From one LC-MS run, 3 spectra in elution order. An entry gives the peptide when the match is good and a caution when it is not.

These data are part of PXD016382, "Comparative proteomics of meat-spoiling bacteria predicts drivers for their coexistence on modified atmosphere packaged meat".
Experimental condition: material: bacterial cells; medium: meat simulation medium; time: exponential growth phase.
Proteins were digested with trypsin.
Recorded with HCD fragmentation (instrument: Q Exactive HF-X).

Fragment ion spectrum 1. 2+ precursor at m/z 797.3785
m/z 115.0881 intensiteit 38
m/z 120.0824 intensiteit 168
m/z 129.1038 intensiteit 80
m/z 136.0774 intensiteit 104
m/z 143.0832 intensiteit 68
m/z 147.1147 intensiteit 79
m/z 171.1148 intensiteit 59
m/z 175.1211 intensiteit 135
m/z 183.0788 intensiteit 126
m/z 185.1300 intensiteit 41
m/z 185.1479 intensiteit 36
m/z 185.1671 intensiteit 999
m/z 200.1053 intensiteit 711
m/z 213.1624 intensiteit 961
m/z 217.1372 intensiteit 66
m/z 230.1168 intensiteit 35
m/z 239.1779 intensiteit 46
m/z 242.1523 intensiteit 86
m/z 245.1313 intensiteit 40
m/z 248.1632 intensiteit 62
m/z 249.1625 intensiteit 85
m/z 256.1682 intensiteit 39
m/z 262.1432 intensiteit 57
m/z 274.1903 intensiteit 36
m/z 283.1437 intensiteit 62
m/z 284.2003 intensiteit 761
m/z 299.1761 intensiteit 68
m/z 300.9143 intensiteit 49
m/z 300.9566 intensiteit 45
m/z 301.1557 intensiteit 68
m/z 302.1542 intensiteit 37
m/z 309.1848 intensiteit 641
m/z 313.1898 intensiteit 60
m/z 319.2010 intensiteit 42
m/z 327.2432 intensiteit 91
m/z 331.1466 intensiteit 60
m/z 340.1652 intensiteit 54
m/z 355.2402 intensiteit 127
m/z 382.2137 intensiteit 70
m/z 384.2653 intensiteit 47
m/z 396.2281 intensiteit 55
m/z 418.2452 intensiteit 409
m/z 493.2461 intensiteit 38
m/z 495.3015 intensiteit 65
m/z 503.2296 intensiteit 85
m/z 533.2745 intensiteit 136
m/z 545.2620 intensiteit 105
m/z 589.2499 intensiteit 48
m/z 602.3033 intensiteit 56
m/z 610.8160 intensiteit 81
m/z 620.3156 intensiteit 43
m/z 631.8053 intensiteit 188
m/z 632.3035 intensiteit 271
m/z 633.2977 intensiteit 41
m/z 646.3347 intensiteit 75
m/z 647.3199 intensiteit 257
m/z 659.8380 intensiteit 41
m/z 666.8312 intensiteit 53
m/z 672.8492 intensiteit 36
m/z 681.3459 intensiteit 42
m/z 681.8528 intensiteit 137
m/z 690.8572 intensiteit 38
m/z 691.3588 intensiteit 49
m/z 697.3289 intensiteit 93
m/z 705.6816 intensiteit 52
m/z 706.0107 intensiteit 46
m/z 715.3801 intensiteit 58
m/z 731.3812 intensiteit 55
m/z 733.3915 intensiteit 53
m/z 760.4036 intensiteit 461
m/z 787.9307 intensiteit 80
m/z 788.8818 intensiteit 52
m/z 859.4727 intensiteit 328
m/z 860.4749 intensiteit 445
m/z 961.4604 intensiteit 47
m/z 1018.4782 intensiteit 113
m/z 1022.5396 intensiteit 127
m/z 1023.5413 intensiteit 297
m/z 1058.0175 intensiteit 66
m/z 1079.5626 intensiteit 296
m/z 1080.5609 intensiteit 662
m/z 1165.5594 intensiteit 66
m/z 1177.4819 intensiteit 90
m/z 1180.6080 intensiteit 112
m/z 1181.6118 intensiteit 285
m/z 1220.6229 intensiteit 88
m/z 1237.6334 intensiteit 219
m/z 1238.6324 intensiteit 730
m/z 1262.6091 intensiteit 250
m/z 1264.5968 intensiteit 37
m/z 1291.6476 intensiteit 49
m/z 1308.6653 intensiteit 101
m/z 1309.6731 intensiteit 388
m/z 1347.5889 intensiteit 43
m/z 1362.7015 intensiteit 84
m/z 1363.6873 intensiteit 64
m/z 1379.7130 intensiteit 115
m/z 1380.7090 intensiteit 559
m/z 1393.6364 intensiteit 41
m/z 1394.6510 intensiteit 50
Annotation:
y1 147.1147
y2 262.1432
y5 545.2620
y10 1018.4782
y11 1165.5594
y12 1262.6091
y12++ 631.8053
y13 1393.6364
y13++ 697.3289
b2 200.1053
b3 331.1466
b6 632.3035
b9 961.4604
y1-H2O 129.1038
b2-NH3 183.0788
immonium F 120.0824
y13 isotope 1394.6510
Likeliest peptide: AQMPFGSIESPADDK isolated at M+1 (probable, 90%)
PTMs: none; Share of listed intensity explained: 16%; Cleavages seen: 9 of 14; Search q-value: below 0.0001

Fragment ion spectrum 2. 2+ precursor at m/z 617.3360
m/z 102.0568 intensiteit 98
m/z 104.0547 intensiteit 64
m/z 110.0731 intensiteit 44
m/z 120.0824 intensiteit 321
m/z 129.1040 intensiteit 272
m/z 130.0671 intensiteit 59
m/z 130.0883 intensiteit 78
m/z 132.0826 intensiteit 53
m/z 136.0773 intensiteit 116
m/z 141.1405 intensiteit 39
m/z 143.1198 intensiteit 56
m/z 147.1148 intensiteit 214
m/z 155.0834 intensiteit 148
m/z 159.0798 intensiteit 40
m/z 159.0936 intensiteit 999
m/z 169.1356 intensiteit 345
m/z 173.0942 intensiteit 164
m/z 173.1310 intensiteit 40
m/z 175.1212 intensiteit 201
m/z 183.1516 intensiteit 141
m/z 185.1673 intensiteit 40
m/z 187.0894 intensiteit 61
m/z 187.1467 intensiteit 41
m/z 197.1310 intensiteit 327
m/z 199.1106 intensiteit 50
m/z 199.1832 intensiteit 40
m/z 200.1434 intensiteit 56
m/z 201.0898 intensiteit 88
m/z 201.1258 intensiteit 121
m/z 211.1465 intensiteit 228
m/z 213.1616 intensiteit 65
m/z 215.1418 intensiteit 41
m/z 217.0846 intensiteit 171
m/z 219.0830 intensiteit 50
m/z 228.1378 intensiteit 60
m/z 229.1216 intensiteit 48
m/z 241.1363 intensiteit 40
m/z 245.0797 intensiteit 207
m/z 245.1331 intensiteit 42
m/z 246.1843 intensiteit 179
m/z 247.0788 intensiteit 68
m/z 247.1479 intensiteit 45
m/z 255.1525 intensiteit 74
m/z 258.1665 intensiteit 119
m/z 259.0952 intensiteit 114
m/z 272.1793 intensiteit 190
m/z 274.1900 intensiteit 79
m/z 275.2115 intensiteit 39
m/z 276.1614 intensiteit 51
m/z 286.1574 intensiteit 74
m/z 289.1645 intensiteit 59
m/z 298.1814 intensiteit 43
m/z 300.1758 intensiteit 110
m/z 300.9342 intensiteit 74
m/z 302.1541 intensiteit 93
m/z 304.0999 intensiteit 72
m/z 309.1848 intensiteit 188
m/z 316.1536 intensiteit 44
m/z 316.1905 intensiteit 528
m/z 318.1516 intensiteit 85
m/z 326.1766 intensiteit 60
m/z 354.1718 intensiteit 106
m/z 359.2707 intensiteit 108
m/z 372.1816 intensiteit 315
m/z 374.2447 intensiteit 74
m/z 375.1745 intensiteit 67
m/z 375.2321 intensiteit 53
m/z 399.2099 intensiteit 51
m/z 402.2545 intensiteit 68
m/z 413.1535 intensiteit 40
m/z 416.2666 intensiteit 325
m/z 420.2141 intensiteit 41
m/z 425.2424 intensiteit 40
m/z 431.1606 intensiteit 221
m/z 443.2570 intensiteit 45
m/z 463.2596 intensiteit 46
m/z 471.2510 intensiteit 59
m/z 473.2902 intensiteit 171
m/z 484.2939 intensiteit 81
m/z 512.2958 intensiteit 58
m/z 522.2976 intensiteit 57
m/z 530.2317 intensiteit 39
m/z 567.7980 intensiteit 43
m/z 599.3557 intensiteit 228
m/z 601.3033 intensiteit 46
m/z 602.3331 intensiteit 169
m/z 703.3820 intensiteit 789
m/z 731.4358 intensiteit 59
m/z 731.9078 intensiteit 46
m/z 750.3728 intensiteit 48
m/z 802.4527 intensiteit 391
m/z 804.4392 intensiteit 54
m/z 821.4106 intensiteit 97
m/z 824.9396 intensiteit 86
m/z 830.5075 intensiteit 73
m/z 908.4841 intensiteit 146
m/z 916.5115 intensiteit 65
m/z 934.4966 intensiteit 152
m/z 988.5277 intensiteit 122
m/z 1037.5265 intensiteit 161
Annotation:
y1 147.1148
y2 246.1843
y7 750.3728
y8 821.4106
y9 934.4966
b2 300.1758
b4 484.2939
y1-H2O 129.1040
y1-NH3 130.0883
a2 272.1793
immonium W 159.0936
Likeliest peptide: WLLASTNSN(+0.98)VK (uncertain, 40%); else WLLASTN(+0.98)SNVK (outside chance, 20%); else other (uncertain, 40%)

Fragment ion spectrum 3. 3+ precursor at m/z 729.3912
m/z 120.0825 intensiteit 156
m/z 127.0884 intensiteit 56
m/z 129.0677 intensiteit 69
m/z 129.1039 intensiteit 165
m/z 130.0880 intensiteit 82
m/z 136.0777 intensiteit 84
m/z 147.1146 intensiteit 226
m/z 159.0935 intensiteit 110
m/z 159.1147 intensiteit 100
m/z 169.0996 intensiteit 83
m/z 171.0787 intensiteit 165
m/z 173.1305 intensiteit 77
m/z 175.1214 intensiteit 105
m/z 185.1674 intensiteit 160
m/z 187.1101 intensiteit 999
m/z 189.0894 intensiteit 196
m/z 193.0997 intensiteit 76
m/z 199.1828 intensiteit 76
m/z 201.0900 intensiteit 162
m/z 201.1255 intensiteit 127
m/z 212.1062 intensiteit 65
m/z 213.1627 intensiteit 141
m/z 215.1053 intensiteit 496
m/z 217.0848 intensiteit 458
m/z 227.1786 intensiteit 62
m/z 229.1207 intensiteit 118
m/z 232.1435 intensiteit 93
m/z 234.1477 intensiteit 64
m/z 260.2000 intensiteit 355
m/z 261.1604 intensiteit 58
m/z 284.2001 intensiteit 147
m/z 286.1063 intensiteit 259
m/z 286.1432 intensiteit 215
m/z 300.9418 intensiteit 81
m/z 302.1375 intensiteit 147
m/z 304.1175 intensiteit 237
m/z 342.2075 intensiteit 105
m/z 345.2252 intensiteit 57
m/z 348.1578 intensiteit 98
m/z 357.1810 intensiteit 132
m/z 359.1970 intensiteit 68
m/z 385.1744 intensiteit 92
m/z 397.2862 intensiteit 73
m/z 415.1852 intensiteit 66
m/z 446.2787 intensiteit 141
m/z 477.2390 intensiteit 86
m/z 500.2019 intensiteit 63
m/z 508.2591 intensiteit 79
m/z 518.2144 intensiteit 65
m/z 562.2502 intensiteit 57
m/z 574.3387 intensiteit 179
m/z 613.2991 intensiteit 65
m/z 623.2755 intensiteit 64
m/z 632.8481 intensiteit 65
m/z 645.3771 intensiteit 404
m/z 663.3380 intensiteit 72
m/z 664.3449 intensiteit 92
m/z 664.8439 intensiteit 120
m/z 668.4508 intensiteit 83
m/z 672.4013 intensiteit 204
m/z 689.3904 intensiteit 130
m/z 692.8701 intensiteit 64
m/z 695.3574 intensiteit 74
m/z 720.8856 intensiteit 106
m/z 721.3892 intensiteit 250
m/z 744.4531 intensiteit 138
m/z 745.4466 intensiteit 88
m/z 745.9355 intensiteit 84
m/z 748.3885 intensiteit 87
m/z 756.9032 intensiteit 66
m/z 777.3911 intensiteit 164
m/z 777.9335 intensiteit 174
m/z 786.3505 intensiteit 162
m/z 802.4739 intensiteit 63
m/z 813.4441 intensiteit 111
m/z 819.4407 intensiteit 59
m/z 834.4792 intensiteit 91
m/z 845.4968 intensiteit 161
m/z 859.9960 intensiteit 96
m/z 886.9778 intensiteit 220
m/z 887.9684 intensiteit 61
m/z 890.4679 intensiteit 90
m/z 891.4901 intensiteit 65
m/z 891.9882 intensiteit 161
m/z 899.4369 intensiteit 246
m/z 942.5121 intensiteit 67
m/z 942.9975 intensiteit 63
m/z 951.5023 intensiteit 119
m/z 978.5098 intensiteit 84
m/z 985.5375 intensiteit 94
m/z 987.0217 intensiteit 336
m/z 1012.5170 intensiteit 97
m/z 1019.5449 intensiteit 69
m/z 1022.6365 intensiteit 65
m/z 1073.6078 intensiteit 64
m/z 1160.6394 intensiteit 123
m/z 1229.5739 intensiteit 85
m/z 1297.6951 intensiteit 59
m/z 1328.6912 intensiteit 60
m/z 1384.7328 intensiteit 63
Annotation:
y1 147.1146
y2 260.2000
y6 672.4013
y7 819.4407
y12++ 664.3449
y13++ 720.8856
y16++ 891.4901
b2 217.0848
b3 304.1175
b5 518.2144
y1-H2O 129.1039
y1-NH3 130.0880
b3-H2O 286.1063
b4-H2O 385.1744
b5-H2O 500.2019
a2 189.0894
y12++ isotope 664.8439
y13++ isotope 721.3892
y16++ isotope 891.9882
Likeliest peptide: TDSVDLIISGNHLM(+15.99)PLSDIK isolated at M+2 (secure, 98%)
PTMs: oxidation on M14; Share of listed intensity explained: 25%; Cleavages seen: 10 of 19; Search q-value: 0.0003